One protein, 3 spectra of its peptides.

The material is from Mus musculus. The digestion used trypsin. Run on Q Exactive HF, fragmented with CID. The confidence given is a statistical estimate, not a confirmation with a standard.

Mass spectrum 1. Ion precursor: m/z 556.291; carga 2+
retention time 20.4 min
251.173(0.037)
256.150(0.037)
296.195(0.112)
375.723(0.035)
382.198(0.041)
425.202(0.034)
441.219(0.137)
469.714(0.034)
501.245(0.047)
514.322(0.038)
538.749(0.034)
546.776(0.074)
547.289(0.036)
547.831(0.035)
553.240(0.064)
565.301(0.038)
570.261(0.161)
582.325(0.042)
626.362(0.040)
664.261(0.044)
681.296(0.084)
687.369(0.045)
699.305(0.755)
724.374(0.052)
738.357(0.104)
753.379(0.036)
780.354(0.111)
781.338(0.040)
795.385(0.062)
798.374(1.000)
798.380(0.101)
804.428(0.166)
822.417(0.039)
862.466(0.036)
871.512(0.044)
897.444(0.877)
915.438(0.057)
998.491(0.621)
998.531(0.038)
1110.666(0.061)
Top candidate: ITVVEEHER
Confidence in the match: 0.99
Interpreted peaks: 441.219 [y3] | 570.261 [y4] | 699.305 [y5] | 798.374 [y6] | 897.444 [y7] | 998.491 [y8] | 553.240 [y4-NH3] | 681.296 [y5-H2O] | 780.354 [y6-H2O] | 781.338 [y6-NH3] | 296.195 [b3-H2O] | 547.289 [p-H2O(2+)]

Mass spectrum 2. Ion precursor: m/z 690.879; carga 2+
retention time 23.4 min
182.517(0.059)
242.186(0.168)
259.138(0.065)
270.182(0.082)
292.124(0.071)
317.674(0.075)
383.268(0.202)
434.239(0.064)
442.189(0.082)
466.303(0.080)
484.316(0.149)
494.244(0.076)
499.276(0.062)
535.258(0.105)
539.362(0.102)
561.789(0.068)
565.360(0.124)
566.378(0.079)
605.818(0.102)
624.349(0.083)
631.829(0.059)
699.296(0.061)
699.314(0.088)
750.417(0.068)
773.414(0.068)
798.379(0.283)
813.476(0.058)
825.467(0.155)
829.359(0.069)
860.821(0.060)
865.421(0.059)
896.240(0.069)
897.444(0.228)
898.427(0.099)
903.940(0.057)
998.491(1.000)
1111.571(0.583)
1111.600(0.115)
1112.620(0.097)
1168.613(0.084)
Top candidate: (cam)-IVITVVEEHER
Confidence in the match: 0.85
Interpreted peaks: 699.314 [y5] | 798.379 [y6] | 897.444 [y7] | 998.491 [y8] | 1111.571 [y9] | 605.818 [y10(2+)] | 270.182 [b2] | 383.268 [b3] | 484.316 [b4] | 466.303 [b4-H2O] | 242.186 [a2]

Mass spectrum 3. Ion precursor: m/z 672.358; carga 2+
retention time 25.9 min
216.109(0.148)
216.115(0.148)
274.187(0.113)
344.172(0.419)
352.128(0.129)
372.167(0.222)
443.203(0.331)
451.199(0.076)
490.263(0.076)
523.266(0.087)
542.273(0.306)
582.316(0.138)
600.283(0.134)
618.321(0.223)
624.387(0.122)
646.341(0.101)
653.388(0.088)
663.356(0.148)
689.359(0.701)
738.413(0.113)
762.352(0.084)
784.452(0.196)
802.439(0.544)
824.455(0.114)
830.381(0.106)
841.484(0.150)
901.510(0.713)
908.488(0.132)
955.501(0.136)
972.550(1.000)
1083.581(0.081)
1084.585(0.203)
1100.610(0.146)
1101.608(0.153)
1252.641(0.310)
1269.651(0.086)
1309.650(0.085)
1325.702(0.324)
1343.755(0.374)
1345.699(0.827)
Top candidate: (cam)-WQAVLAQTDVR
Confidence in the match: 0.90
Interpreted peaks: 274.187 [y2] | 490.263 [y4] | 618.321 [y5] | 689.359 [y6] | 802.439 [y7] | 901.510 [y8] | 972.550 [y9] | 1100.610 [y10] | 372.167 [b2] | 443.203 [b3] | 542.273 [b4] | 955.501 [b8] | 1083.581 [y10-NH3] | 216.115 [a1] | 344.172 [a2] | 663.356 [p-H2O(2+)] | 1101.608 [y10 M+1]

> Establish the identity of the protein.
Plectin (Plec, Q9QXS1).